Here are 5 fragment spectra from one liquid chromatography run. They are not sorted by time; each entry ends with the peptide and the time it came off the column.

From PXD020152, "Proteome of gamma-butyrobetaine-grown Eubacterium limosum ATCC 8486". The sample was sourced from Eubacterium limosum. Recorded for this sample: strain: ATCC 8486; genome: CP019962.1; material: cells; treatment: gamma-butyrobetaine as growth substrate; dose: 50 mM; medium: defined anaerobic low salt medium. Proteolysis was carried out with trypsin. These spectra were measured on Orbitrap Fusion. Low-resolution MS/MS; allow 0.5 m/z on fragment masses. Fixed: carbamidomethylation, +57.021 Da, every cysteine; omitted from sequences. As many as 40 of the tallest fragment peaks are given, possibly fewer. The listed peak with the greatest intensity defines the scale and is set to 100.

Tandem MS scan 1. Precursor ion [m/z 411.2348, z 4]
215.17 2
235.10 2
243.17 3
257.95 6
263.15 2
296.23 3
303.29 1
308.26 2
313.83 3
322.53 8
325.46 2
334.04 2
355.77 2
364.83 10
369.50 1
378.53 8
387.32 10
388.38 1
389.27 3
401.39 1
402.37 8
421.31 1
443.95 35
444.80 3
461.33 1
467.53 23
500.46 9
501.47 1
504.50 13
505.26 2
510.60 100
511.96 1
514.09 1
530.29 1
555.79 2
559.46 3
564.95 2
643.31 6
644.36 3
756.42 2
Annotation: y12^3+ 510.60 | y7^2+ 443.95 | y11^3+ 467.53 | y12-H2O^3+ 504.50 | y6^2+ 387.32 | y8^2+ 500.46 | y3 402.37 | b5 643.31 | b2 243.17 | a2 215.17
Call: IERDELLEELVKR, 99%
RT (min): 29.5

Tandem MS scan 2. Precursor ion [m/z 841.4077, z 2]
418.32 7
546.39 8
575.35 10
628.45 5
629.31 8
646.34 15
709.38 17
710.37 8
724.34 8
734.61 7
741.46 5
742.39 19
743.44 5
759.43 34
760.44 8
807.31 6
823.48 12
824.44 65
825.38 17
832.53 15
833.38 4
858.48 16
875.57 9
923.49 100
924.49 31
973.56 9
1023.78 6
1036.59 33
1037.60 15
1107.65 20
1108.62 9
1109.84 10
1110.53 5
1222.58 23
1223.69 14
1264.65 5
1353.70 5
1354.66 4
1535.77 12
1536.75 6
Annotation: y8 923.49 | y7 824.44 | b7 759.43 | y9 1036.59 | y8 13C 924.49 | y11 1222.58 | y10 1107.65 | b7-NH3 742.39 | y6 709.38 | y7 13C 825.38 | b8 858.48 | parent-H2O^2+ 832.53 | b6 646.34 | y9 13C 1037.60 | y11 13C 1223.69 | b14 1535.77 | b5 575.35 | b9 973.56 | y10 13C 1108.62 | y6 13C 710.37 | b7 13C 760.44 | y5 546.39 | b6-NH3 629.31 | y13^2+ 734.61 | y4 418.32 | y7-NH3 807.31 | b14 13C 1536.75 | b11 1264.65 | b7-H2O 741.46 | b7-NH3 13C 743.44 | y12 1353.70 | b6-H2O 628.45 | y12 13C 1354.66
Call: ITNMDAIVDYQEAAK, 99%
RT (min): 29.5

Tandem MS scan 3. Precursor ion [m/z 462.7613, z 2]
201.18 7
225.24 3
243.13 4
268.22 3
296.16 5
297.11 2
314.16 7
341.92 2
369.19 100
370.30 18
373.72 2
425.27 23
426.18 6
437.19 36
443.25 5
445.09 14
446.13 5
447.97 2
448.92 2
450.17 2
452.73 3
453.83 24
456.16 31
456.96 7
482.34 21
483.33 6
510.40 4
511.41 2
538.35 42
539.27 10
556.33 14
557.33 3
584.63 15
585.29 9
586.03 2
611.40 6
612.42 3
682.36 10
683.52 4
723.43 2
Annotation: y3 369.19 | b5-H2O 538.35 | parent-H2O^2+ 453.83 | b4-H2O 425.27 | y4 482.34 | y3 13C 370.30 | b5 556.33 | y6 682.36 | b5-H2O 13C 539.27 | b3 314.16 | y4 13C 483.33 | b4-H2O 13C 426.18 | y5 611.40 | b3-H2O 296.16 | b4 443.25 | y6 13C 683.52 | b2 243.13 | b5 13C 557.33 | b2-H2O 225.24 | y6^2+ 341.92
Call: ELAELPPR, 99%
RT (min): 24.1

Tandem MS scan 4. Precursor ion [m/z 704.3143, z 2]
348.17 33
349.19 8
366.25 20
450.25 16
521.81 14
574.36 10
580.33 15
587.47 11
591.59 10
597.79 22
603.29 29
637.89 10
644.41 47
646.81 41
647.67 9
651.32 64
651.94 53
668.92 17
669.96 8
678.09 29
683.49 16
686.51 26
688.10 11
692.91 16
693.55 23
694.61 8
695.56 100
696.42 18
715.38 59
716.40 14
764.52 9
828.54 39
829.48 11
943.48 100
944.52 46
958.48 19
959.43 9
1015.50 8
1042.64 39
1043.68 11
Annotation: y9 943.48 | parent-H2O^2+ 695.56 | y7 715.38 | y6 644.41 | y9 13C 944.52 | y12^2+ 646.81 | y10 1042.64 | y8 828.54 | b3-H2O 348.17 | y11^2+ 603.29 | b6 693.55 | b3 366.25 | b9 958.48 | y4 450.25 | b5 580.33 | y10^2+ 521.81 | y7 13C 716.40 | y5 587.47 | y10 13C 1043.68 | y8 13C 829.48 | b7 764.52 | b9 13C 959.43 | b10 1015.50 | b6 13C 694.61
Call: DSYVDIAGHGMDK, 99%
RT (min): 24.9

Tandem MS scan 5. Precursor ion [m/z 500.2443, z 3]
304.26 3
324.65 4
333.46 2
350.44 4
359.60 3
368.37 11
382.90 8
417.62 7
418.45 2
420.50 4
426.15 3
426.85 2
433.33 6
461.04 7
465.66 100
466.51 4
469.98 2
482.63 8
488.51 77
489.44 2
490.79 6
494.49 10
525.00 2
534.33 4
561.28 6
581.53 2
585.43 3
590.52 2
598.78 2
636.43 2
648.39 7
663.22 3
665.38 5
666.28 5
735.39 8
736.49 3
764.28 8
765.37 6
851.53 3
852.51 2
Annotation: y6^2+ 368.37 | parent-H2O^3+ 494.49 | b6^2+ 382.90 | y6 735.39 | y8^2+ 482.63 | y3 433.33 | y4 561.28 | b5 665.38 | b7 851.53 | y2 304.26 | y6 13C 736.49 | b7 13C 852.51 | b8^2+ 469.98
Call: KPYFEVSSQEER, 99%
RT (min): 23.6